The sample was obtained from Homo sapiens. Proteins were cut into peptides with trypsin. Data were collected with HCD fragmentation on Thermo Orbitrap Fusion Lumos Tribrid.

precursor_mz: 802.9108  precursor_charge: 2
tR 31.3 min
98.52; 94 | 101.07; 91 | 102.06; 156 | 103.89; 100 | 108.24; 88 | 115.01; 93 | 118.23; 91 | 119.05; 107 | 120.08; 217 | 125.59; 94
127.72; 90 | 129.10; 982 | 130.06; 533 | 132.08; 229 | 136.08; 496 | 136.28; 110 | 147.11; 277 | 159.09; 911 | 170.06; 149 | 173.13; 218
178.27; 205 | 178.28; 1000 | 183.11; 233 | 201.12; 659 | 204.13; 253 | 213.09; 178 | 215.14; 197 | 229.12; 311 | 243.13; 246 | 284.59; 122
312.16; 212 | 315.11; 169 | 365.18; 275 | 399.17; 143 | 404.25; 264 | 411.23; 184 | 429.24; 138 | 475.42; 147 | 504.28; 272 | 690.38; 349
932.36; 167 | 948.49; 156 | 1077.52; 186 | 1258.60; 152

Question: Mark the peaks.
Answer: 129.10 is y1-H2O, 159.09 is immonium W, 201.12 is a2, 229.12 is b2, 147.11 is y1, 404.25 is y4, 1077.52 is y9, 411.23 is b4-H2O, 102.06 is a1, 948.49 is y8, 1258.60 is b11, 429.24 is b4, 101.07 is immonium Q

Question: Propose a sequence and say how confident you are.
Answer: EVVTVETWQEGSLK - 0.99

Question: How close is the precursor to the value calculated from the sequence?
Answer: Using the theoretical m/z of 802.9120, one obtains an error of -1.4 ppm.